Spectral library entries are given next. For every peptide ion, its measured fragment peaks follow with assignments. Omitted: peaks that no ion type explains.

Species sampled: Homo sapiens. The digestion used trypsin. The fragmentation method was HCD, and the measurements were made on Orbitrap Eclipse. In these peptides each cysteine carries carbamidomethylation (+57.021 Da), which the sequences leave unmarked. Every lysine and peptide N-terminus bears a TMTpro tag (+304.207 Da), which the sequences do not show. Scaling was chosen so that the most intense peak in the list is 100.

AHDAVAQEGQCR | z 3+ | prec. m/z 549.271
110.071	10	Imm-H
175.118	13	y1
257.158	27	b2++
305.214	3	whole tag
314.671	100	b3++
318.122	4	y2-NH3
348.255	5	a1
350.190	61	b4++
376.250	14	b1
380.162	5	y6-H2O++
399.724	9	b5++
513.309	3	b2
520.228	15	y4
628.334	8	b3
649.270	13	y5
699.373	5	b4
760.302	6	y6-NH3
777.328	12	y6
798.440	3	b5
831.341	4	y7-NH3
848.365	33	y7
947.433	10	y8
1018.470	6	y9
Probability: 99%

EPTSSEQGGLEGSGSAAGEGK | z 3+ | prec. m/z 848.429
186.087	4	int(QG)
187.071	5	int(EG)
199.071	8	int(SE-H2O)
217.081	5	int(SE)
243.108	9	int(QGG)
243.133	8	int(LE)
244.092	5	int(GEG)
305.214	11	whole tag
406.261	7	a1
434.256	100	b1
451.319	19	y1
508.341	71	y2
632.357	35	b3
637.383	20	y3
691.394	5	a4
694.404	66	y4
701.377	12	b4-H2O
719.388	25	b4
765.441	41	y5
788.408	15	b5-H2O
806.420	18	b5
836.478	18	y6
907.468	7	a6
917.449	7	b6-H2O
923.511	6	y7
935.462	36	b6
980.533	8	y8
1035.525	6	a7
1063.520	23	b7
1067.559	5	y9
1120.541	12	b8
1124.582	13	y10
1160.539	9	b9-NH3
1177.561	27	b9
1290.644	11	b10
1419.688	6	b11
Probability: 99%